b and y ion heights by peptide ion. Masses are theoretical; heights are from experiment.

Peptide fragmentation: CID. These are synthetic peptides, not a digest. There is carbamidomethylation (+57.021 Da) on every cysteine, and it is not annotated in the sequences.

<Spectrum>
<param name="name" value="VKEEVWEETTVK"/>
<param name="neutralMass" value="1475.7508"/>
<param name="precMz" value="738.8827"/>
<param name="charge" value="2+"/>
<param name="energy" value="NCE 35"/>
<Mz>228.171 246.181 347.229 353.685 357.213 386.205 446.724 448.277 486.256 496.258 515.248 577.319 585.324 616.296 625.301 689.348 706.362 771.404 892.441 900.446 991.509 1029.489 1120.552 1130.536 1231.584 1249.595 1330.652 1377.690</Mz>
<int>8 2 3 1 10 2 1 14 14 4 3 16 25 1 1 54 31 12 100 10 40 12 36 5 13 94 9 1</int>
<ann>"b_2+" "y_2+" "y_3+" "y_6++" "b_3+" "b_6++" "y_7++" "y_4+" "b_4+" "y_8++" "b_8++" "y_5+" "b_5+" "b_10++" "y_10++" "y_11++" "y_6+" "b_6+" "y_7+" "b_7+" "y_8+" "b_8+" "y_9+" "b_9+" "b_10+" "y_10+" "b_11+" "y_11+"</ann>
</Spectrum>

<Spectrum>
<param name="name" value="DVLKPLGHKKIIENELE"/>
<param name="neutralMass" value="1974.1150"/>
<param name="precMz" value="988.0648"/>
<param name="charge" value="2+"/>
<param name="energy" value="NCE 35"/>
<Mz>328.187 390.187 430.753 456.282 494.271 504.230 553.334 558.319 558.848 615.390 633.273 655.359 666.419 671.932 723.440 736.453 746.357 760.428 793.475 824.475 857.996 859.441 860.499 881.017 914.538 930.551 987.536 988.594 1115.631 1116.689 1229.773 1252.690 1309.711 1342.857 1422.795 1471.900 1519.848 1585.942 1647.943 1714.985 1761.027 1828.069</Mz>
<int>2 1 1 1 1 2 2 1 1 1 2 1 2 2 2 9 3 6 8 16 46 4 9 9 100 22 1 1 8 11 13 6 9 21 2 11 56 1 1 1 1 1</int>
<ann>"b_3+" "y_3+" "b_8++" "b_4+" "y_8++" "y_4+" "b_5+" "y_9++" "b_10++" "b_11++" "y_5+" "y_11++" "b_6+" "b_12++" "b_7+" "b_13++" "y_6+" "y_13++" "b_14++" "y_14++" "b_15++" "y_7+" "b_8+" "y_15++" "b_16++" "y_16++" "y_8+" "b_9+" "y_9+" "b_10+" "b_11+" "y_10+" "y_11+" "b_12+" "y_12+" "b_13+" "y_13+" "b_14+" "y_14+" "b_15+" "y_15+" "b_16+"</ann>
</Spectrum>

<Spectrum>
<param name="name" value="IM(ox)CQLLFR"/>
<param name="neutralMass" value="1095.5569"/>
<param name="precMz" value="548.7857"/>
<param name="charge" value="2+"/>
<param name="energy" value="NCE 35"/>
<Mz>175.119 261.127 322.187 421.157 435.271 492.244 548.355 662.300 676.414 775.384 836.445 922.453 983.480</Mz>
<int>10 20 28 7 24 44 1 13 14 12 100 9 5</int>
<ann>"y_1+" "b_2+" "y_2+" "b_3+" "y_3+" "y_7++" "y_4+" "b_5+" "y_5+" "b_6+" "y_6+" "b_7+" "y_7+"</ann>
</Spectrum>

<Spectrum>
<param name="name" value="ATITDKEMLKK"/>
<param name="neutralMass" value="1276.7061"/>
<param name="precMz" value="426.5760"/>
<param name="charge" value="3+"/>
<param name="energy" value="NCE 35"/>
<Mz>138.108 147.113 173.092 260.170 275.208 286.176 315.676 380.198 387.224 388.739 446.252 496.776 502.251 502.260 519.332 553.318 566.308 603.842 630.346 648.375 759.388 776.470 890.429 891.497 1003.513</Mz>
<int>1 3 11 4 1 1 2 2 2 10 6 44 2 2 4 100 5 17 1 1 1 1 1 1 1</int>
<ann>"y_2++" "y_1+" "b_2+" "y_4++" "y_2+" "b_3+" "b_6++" "b_7++" "b_4+" "y_6++" "y_7++" "y_8++" "b_5+" "b_9++" "y_4+" "y_9++" "b_10++" "y_10++" "b_6+" "y_5+" "b_7+" "y_6+" "b_8+" "y_7+" "b_9+"</ann>
</Spectrum>